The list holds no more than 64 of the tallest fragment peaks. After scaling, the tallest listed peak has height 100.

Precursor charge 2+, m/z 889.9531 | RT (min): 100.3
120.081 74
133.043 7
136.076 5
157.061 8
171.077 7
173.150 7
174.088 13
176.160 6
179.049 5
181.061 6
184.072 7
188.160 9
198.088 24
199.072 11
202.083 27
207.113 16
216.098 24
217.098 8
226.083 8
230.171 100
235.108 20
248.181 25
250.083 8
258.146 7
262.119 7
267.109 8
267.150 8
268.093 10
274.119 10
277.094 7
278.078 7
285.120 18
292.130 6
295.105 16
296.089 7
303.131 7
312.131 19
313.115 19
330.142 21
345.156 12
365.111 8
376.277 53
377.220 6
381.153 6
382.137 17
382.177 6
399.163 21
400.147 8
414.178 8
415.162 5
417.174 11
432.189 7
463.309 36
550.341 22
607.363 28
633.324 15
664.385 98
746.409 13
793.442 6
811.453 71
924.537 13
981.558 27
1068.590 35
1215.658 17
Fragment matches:
376.277 → y1
463.309 → y2
550.341 → y3
607.363 → y4
664.385 → y5
811.453 → y6
924.537 → y7
981.558 → y8
1068.590 → y9
1215.658 → y10
202.083 → b2
330.142 → b3
417.174 → b4
793.442 → y6-H2O
184.072 → b2-H2O
312.131 → b3-H2O
313.115 → b3-NH3
399.163 → b4-H2O
400.147 → b4-NH3
174.088 → a2
198.088 → internal SQ-H2O
207.113 → internal SF-CO
216.098 → internal SQ
217.098 → internal SF-H2O
235.108 → internal SF
258.146 → internal SGL
262.119 → internal FGG
274.119 → internal FSG-H2O
285.120 → internal SQS-H2O
292.130 → internal FSG
303.131 → internal SQS
382.177 → internal SFF
120.081 → imm. F
230.171 → intact tag
First choice: NSQSFFSGLFGGSSK[TMT6plex]
Certainty: very high
Elemental formula: C77[13C]4H120N19[15N]O25
Calculated monoisotopic mass: 1777.8838 Da
Precursor mass error: +4.4 ppm
Cleavages seen: 13 of 14
Stretches of unproven order: N1-S2

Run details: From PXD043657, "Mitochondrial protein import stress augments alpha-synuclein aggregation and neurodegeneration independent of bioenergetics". The sample was prepared from Mus musculus. Recorded for this sample: material: spinal cord, Triton X-100 insoluble fraction; extract: 0.5% Triton X-100 insoluble fraction. Enzyme used for proteolysis: trypsin. These spectra were measured on Orbitrap Fusion Lumos.